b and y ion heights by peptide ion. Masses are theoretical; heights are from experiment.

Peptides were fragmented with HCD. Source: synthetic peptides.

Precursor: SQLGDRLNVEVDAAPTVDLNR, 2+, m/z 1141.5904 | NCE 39
#1 mz 175.119 int 50.0 assignment y1
#2 mz 216.098 int 34.0 assignment b2
#3 mz 289.162 int 10.0 assignment y2
#4 mz 329.182 int 5.0 assignment b3
#5 mz 402.246 int 100.0 assignment y3
#6 mz 501.230 int 7.0 assignment b5
#7 mz 517.273 int 15.0 assignment y4
#8 mz 556.788 int 6.0 assignment b10^2
#9 mz 616.341 int 5.0 assignment y5
#10 mz 657.331 int 15.0 assignment b6
#11 mz 663.836 int 5.0 assignment b12^2
#12 mz 814.442 int 23.0 assignment y7
#13 mz 884.458 int 10.0 assignment b8
#14 mz 885.479 int 9.0 assignment y8
#15 mz 891.479 int 16.0 assignment y16^2
#16 mz 956.516 int 69.0 assignment y9
#17 mz 1071.543 int 13.0 assignment y10
#18 mz 1112.569 int 19.0 assignment b10
#19 mz 1170.611 int 12.0 assignment y11
#20 mz 1299.654 int 9.0 assignment y12
#21 mz 1326.665 int 58.0 assignment b12
#22 mz 1397.702 int 7.0 assignment b13
#23 mz 1398.722 int 8.0 assignment y13
#24 mz 1468.739 int 16.0 assignment b14
#25 mz 1625.849 int 8.0 assignment y15
#26 mz 1880.935 int 10.0 assignment b18

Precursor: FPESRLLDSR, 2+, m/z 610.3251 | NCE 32
#1 mz 175.119 int 4.0 assignment y1
#2 mz 245.128 int 3.0 assignment b2
#3 mz 262.151 int 100.0 assignment y2
#4 mz 423.743 int 11.0 assignment y7^2
#5 mz 536.791 int 2.0 assignment y9^2
#6 mz 603.346 int 2.0 assignment y5
#7 mz 617.304 int 2.0 assignment b5
#8 mz 843.472 int 1.0 assignment b7
#9 mz 958.499 int 60.0 assignment b8

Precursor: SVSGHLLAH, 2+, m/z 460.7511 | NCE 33
#1 mz 156.077 int 100.0 assignment y1
#2 mz 187.108 int 41.0 assignment b2
#3 mz 227.114 int 22.0 assignment y2
#4 mz 274.140 int 4.0 assignment b3
#5 mz 295.674 int 23.0 assignment y5^2
#6 mz 324.185 int 12.0 assignment y6^2
#7 mz 340.198 int 23.0 assignment y3
#8 mz 367.701 int 48.0 assignment y7^2
#9 mz 417.235 int 8.0 assignment y8^2
#10 mz 453.282 int 24.0 assignment y4
#11 mz 468.220 int 10.0 assignment b5
#12 mz 581.304 int 13.0 assignment b6
#13 mz 590.341 int 9.0 assignment y5
#14 mz 647.362 int 14.0 assignment y6
#15 mz 694.388 int 8.0 assignment b7
#16 mz 734.394 int 65.0 assignment y7
#17 mz 765.425 int 7.0 assignment b8

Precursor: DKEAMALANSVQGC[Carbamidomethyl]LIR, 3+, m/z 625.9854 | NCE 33
#1 mz 175.119 int 14.0 assignment y1
#2 mz 244.129 int 4.0 assignment b2
#3 mz 288.203 int 8.0 assignment y2
#4 mz 373.172 int 4.0 assignment b3
#5 mz 373.703 int 3.0 assignment y6^2
#6 mz 401.287 int 7.0 assignment y3
#7 mz 444.209 int 6.0 assignment b4
#8 mz 516.245 int 8.0 assignment b10^2
#9 mz 561.318 int 6.0 assignment y4
#10 mz 575.249 int 7.0 assignment b5
#11 mz 618.339 int 61.0 assignment y5
#12 mz 646.286 int 20.0 assignment b6
#13 mz 746.398 int 100.0 assignment y6
#14 mz 759.371 int 19.0 assignment b7
#15 mz 830.408 int 12.0 assignment b8
#16 mz 845.466 int 21.0 assignment y7
#17 mz 932.498 int 13.0 assignment y8
#18 mz 944.451 int 5.0 assignment b9
#19 mz 1031.483 int 7.0 assignment b10
#20 mz 1046.541 int 8.0 assignment y9
#21 mz 1117.578 int 4.0 assignment y10

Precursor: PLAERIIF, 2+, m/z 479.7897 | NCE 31
#1 mz 166.086 int 9.0 assignment y1
#2 mz 211.144 int 15.0 assignment b2
#3 mz 279.170 int 2.0 assignment y2
#4 mz 282.181 int 3.0 assignment b3
#5 mz 284.166 int 8.0 assignment b5^2
#6 mz 340.708 int 11.0 assignment b6^2
#7 mz 397.250 int 3.0 assignment b7^2
#8 mz 548.355 int 5.0 assignment y4
#9 mz 567.325 int 6.0 assignment b5
#10 mz 677.398 int 9.0 assignment y5
#11 mz 680.409 int 9.0 assignment b6
#12 mz 748.435 int 100.0 assignment y6
#13 mz 793.493 int 4.0 assignment b7
#14 mz 861.519 int 61.0 assignment y7

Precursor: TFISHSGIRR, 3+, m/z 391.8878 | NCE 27
#1 mz 175.119 int 7.0 assignment y1
#2 mz 249.123 int 10.0 assignment b2
#3 mz 294.682 int 1.0 assignment y5^2
#4 mz 363.212 int 8.0 assignment y6^2
#5 mz 406.728 int 44.0 assignment y7^2
#6 mz 463.270 int 100.0 assignment y8^2
#7 mz 501.326 int 1.0 assignment y4
#8 mz 536.804 int 19.0 assignment y9^2
#9 mz 588.358 int 3.0 assignment y5
#10 mz 730.352 int 4.0 assignment b7

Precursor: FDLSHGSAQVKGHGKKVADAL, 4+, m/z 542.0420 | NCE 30
#1 mz 132.102 int 34.0 assignment y1
#2 mz 203.139 int 12.0 assignment y2
#3 mz 263.103 int 34.0 assignment b2
#4 mz 376.187 int 2.0 assignment b3
#5 mz 469.775 int 2.0 assignment y9^2
#6 mz 474.612 int 2.0 assignment y14^3
#7 mz 498.285 int 4.0 assignment y10^2
#8 mz 522.630 int 4.0 assignment y16^3
#9 mz 568.316 int 36.0 assignment y17^3
#10 mz 597.327 int 38.0 assignment y18^3
#11 mz 611.867 int 8.0 assignment y12^2
#12 mz 616.667 int 6.0 assignment b18^3
#13 mz 635.022 int 64.0 assignment y19^3
#14 mz 655.010 int 22.0 assignment b19^3
#15 mz 673.364 int 100.0 assignment y20^3
#16 mz 678.689 int 64.0 assignment b20^3
#17 mz 711.415 int 4.0 assignment y14^2
#18 mz 754.931 int 6.0 assignment y15^2
#19 mz 783.442 int 20.0 assignment y16^2
#20 mz 801.483 int 4.0 assignment y8
#21 mz 943.427 int 2.0 assignment b9
#22 mz 995.563 int 4.0 assignment y10
#23 mz 1042.495 int 2.0 assignment b10

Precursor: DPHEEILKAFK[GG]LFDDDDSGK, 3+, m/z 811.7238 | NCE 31
#1 mz 147.113 int 18.7 assignment y1
#2 mz 204.134 int 28.1 assignment y2
#3 mz 291.166 int 46.9 assignment y3
#4 mz 350.146 int 21.9 assignment b3
#5 mz 406.193 int 15.6 assignment y4
#6 mz 521.220 int 15.6 assignment y5
#7 mz 627.286 int 18.7 assignment y10^2
#8 mz 636.247 int 31.2 assignment y6
#9 mz 700.820 int 18.7 assignment y11^2
#10 mz 721.315 int 9.4 assignment b6
#11 mz 736.339 int 9.4 assignment y12^2
#12 mz 751.274 int 37.5 assignment y7
#13 mz 768.414 int 15.6 assignment b12^2
#14 mz 800.386 int 25.0 assignment y13^2
#15 mz 834.399 int 12.5 assignment b7
#16 mz 856.928 int 21.9 assignment y14^2
#17 mz 898.342 int 78.1 assignment y8
#18 mz 913.470 int 21.9 assignment y15^2
#19 mz 977.991 int 56.3 assignment y16^2
#20 mz 1011.427 int 71.9 assignment y9
#21 mz 1014.489 int 15.6 assignment b16^2
#22 mz 1033.531 int 21.9 assignment b9
#23 mz 1042.513 int 100.0 assignment y17^2
#24 mz 1111.042 int 21.9 assignment y18^2
#25 mz 1253.564 int 15.6 assignment y10
#26 mz 1400.633 int 15.6 assignment y11

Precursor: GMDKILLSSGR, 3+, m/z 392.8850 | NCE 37
#1 mz 175.119 int 42.0 assignment y1
#2 mz 189.069 int 3.0 assignment b2
#3 mz 232.140 int 11.0 assignment y2
#4 mz 304.096 int 2.0 assignment b3
#5 mz 319.172 int 27.0 assignment y3
#6 mz 406.204 int 100.0 assignment y4
#7 mz 432.191 int 7.0 assignment b4
#8 mz 519.289 int 34.0 assignment y5
#9 mz 545.275 int 34.0 assignment b5
#10 mz 632.373 int 22.0 assignment y6
#11 mz 658.359 int 9.0 assignment b6
#12 mz 745.457 int 12.0 assignment y7

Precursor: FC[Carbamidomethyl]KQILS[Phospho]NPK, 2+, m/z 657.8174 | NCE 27
#1 mz 147.113 int 13.0 assignment y1
#2 mz 244.166 int 100.0 assignment y2
#3 mz 308.106 int 100.0 assignment b2
#4 mz 358.208 int 21.0 assignment y3
#5 mz 436.201 int 22.0 assignment b3
#6 mz 525.207 int 24.0 assignment y4
#7 mz 564.260 int 59.0 assignment b4
#8 mz 584.283 int 14.0 assignment y9^2
#9 mz 638.291 int 9.0 assignment y5
#10 mz 677.344 int 39.0 assignment b5
#11 mz 751.375 int 11.0 assignment y6
#12 mz 790.428 int 18.0 assignment b6
#13 mz 1007.529 int 28.0 assignment y8

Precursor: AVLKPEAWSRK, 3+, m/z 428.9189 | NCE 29
#1 mz 147.113 int 1.0 assignment y1
#2 mz 171.113 int 20.0 assignment b2
#3 mz 288.666 int 5.0 assignment y4^2
#4 mz 324.185 int 5.0 assignment y5^2
#5 mz 390.246 int 16.0 assignment y3
#6 mz 437.233 int 84.0 assignment y7^2
#7 mz 501.280 int 31.0 assignment y8^2
#8 mz 557.822 int 50.0 assignment y9^2
#9 mz 576.325 int 15.0 assignment y4
#10 mz 607.356 int 13.0 assignment y10^2
#11 mz 638.387 int 5.0 assignment b6
#12 mz 647.362 int 15.0 assignment y5
#13 mz 709.424 int 4.0 assignment b7
#14 mz 776.405 int 7.0 assignment y6
#15 mz 873.458 int 100.0 assignment y7